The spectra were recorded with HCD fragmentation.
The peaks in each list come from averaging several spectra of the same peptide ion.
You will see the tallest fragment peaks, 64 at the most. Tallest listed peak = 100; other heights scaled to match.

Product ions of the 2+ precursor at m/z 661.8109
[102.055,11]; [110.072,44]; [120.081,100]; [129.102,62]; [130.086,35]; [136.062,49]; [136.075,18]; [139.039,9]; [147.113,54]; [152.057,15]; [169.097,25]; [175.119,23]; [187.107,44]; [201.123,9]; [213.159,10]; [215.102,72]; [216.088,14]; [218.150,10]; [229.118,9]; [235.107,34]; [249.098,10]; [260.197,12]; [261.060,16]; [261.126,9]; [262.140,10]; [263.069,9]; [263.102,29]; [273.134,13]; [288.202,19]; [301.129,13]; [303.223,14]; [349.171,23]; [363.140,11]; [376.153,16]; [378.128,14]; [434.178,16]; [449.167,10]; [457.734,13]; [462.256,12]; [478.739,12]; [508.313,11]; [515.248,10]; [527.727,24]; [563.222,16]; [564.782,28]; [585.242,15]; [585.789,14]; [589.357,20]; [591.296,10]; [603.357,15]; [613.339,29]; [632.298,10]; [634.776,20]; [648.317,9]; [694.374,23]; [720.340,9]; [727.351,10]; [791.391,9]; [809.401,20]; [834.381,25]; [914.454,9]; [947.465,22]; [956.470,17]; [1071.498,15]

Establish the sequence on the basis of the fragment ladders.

Precursor m/z 661.8109 at 2+ works out to 1321.607 Da neutral mass.

y-ion series, C-terminus onward, starting at 19.018 (water plus a proton):
y1 147.113: +128.095 = K
y2 262.140: +115.027 = D
y3 349.171: +87.031 = S
y4 462.256: +113.085 = L/I
y5 591.296: +129.040 = E
y6 720.340: +129.044 = E
y7 834.381: +114.041 = N
y8 947.465: +113.084 = L/I
From the final y ion to the full peptide (MH+): 375.15 = a gap, not read here

Here is the b series, read from the N-terminus and starting from a proton (1.007):
b2 229.118: +228.111 = a mass that would fit D + L/I, or E + V, or M + P
b3 376.153: +147.035 = M(+15.99)

Sequence with mass gaps: [gap 228.111]M[+15.9949]LNEELSDK. L is written for L/I.

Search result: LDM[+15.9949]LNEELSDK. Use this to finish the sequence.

- LD: calculated 228.111, observed 228.111
Whole peptide: calculated 1321.607 Da, measured 1321.607.

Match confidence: 0.99
Assignments:
102.055 E immonium
129.102 y1-H2O
130.086 y1-NH3
147.113 y1
201.123 a2
229.118 b2
262.140 y2
349.171 y3
376.153 b3
462.256 y4
591.296 y5
720.340 y6
834.381 y7
947.465 y8